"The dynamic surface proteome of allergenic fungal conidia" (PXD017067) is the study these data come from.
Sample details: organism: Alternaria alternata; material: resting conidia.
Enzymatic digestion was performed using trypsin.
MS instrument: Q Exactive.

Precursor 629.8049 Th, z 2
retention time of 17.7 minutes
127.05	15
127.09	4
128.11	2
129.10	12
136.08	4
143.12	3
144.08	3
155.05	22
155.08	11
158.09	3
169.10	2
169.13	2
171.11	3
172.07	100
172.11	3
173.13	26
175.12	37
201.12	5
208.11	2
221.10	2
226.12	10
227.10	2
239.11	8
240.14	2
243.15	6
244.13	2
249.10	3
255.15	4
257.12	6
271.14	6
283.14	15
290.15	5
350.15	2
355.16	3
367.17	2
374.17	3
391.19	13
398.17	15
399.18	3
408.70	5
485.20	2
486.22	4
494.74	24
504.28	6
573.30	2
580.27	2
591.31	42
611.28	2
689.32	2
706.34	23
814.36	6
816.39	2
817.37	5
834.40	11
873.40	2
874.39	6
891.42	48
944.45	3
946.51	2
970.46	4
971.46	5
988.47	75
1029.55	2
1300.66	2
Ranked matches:
- GNVPGQDSLTDR (very high, 99%)
Modifications: none; Theoretical neutral mass: 1257.5949 Da; Matched intensity: 82%; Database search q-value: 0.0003; Order not shown by the fragments: G1-N2
Peak labels: 175.12 = y1 | 290.15 = y2 | 391.19 = y3 | 504.28 = y4 | 591.31 = y5 | 706.34 = y6 | 834.40 = y7 | 891.42 = y8 | 988.47 = y9 | 494.74 = y9 2+ | 172.07 = b2 | 271.14 = b3 | 158.09 = y1-NH3 | 374.17 = y3-NH3 | 573.30 = y5-H2O | 689.32 = y6-NH3 | 816.39 = y7-H2O | 817.37 = y7-NH3 | 408.70 = y7-H2O 2+ | 873.40 = y8-H2O | 874.39 = y8-NH3 | 970.46 = y9-H2O | 486.22 = y9-NH3 2+ | 155.05 = b2-NH3 | 144.08 = a2 | 243.15 = a3 | 127.09 = int PG-CO | 155.08 = int PG | 173.13 = int SL-CO | 201.12 = int SL | 283.14 = int PGQ | 398.17 = int PGQD | 485.20 = int PGQDS | 971.46 = y9-H2O isotope